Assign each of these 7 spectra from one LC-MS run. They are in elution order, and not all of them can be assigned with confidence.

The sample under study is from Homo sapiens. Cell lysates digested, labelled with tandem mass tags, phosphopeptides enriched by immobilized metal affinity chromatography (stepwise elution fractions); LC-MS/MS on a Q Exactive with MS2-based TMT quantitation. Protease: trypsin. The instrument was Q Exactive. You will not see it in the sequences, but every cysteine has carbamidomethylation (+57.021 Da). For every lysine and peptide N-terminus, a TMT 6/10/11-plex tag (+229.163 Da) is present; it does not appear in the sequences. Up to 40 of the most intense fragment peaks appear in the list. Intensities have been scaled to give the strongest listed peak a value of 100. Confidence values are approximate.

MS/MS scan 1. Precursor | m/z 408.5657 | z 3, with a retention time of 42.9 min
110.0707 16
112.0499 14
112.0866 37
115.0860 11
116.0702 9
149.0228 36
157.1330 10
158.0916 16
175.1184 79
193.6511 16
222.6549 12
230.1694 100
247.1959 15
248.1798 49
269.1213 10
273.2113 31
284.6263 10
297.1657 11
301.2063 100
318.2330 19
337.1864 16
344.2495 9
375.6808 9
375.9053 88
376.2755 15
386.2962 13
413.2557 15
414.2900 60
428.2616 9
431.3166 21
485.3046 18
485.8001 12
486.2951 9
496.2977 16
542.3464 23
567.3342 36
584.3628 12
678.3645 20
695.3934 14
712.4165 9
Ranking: {"AIQAS[Phospho]IRR": 0.65}
Peak assignments: 175.1184 [y1], 222.6549 [y3(2+)], 301.2063 [b1], 414.2900 [b2], 542.3464 [b3], 158.0916 [y1-NH3], 584.3628 [y5-H3PO4], 712.4165 [y6-H3PO4], 413.2557 [y7-H3PO4(2+)], 273.2113 [a1], 386.2962 [a2], 375.9053 [precursor-H3PO4(3+)], 112.0866 [imm(R-NH3)], 230.1694 [tag ion]

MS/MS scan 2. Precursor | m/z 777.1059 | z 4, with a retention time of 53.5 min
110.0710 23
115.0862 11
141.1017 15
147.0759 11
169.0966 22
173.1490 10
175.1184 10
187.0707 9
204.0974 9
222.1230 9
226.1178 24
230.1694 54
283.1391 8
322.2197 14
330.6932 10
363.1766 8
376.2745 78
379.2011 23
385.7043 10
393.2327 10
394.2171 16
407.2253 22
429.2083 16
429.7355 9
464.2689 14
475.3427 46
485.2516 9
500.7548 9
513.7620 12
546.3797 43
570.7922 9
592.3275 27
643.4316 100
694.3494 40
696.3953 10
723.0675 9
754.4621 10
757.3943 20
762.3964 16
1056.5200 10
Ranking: no confident match

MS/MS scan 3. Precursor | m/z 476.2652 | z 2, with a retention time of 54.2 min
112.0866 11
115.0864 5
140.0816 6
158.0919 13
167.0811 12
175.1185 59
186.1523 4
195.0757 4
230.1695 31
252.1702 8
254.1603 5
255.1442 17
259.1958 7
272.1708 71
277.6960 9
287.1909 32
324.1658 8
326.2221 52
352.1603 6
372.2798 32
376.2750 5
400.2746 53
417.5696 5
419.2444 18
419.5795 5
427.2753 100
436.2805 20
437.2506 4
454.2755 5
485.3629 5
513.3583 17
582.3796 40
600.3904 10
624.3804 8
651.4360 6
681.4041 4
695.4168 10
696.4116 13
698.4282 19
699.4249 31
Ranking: unidentified

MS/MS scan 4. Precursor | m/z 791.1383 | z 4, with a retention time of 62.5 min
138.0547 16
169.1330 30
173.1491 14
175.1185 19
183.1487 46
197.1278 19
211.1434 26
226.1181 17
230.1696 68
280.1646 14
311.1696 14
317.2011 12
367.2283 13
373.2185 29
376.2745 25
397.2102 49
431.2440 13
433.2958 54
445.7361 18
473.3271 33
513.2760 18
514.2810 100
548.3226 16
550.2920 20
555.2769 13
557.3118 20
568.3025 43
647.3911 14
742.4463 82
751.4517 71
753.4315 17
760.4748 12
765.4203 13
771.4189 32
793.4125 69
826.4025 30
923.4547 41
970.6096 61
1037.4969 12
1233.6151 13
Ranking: {"HGGSPQPLATTPLSQEPVNPPSEAS[Phospho]PTR": 0.85}
Modified residues: phosphorylation on S25 | Residues the ladder does not order: G2-S4, P5-Q6, L8-S25, P26-T27
Peak assignments: 175.1185 [y1], 373.2185 [y3], 367.2283 [b1], 568.3025 [b4], 793.4125 [b6], 397.2102 [b6(2+)], 445.7361 [b7(2+)], 513.2760 [y5-H3PO4], 826.4025 [y8-H3PO4], 923.4547 [y9-H3PO4], 1037.4969 [y10-H3PO4], 1233.6151 [y12-H3PO4], 550.2920 [b4-H2O], 765.4203 [a6], 311.1696 [int PVN], 555.2769 [int PLSQE], 230.1696 [tag ion]

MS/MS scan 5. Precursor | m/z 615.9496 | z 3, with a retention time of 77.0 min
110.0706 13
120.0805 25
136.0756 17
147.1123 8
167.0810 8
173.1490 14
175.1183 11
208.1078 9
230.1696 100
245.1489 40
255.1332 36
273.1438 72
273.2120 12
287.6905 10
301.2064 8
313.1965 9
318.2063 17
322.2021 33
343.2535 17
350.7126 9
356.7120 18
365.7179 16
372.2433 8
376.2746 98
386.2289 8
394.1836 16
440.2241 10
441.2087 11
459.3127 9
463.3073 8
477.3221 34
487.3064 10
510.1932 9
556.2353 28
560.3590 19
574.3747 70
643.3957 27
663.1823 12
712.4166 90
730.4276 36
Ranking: {"LGSGVSVQPPS[Phospho]S[Phospho]GER": 0.75}
Peak assignments: 175.1183 [y1], 343.2535 [b1], 487.3064 [b3], 643.3957 [b5], 730.4276 [b6], 712.4166 [b6-H2O], 459.3127 [a3], 230.1696 [tag ion]

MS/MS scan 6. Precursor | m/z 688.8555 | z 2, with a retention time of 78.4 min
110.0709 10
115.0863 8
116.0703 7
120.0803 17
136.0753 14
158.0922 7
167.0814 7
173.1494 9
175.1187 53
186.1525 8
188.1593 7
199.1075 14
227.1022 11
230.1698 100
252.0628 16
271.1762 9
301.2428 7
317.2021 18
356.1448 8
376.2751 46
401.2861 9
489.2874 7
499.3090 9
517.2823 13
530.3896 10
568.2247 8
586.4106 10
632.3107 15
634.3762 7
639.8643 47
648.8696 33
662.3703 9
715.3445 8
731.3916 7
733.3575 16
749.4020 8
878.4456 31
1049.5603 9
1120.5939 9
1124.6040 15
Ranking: {"SLS[Phospho]YSEILR": 0.70, "SLSYS[Phospho]EILR": 0.25}
Too few site-determining ions to place the modification firmly.
Peak assignments (first sequence): 175.1187 [y1], 401.2861 [y3], 317.2021 [b1], 158.0922 [y1-NH3], 271.1762 [y2-NH3], 499.3090 [b3-H3PO4], 662.3703 [b4-H3PO4], 749.4020 [b5-H3PO4], 878.4456 [b6-H3PO4], 639.8643 [precursor-H3PO4(2+)], 136.0753 [imm(Y)], 230.1698 [tag ion]

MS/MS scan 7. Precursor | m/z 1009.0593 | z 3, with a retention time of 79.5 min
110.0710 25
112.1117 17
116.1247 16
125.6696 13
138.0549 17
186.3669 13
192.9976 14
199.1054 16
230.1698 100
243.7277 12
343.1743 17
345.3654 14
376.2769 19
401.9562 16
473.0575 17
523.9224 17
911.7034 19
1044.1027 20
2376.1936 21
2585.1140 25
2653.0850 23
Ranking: no reliable match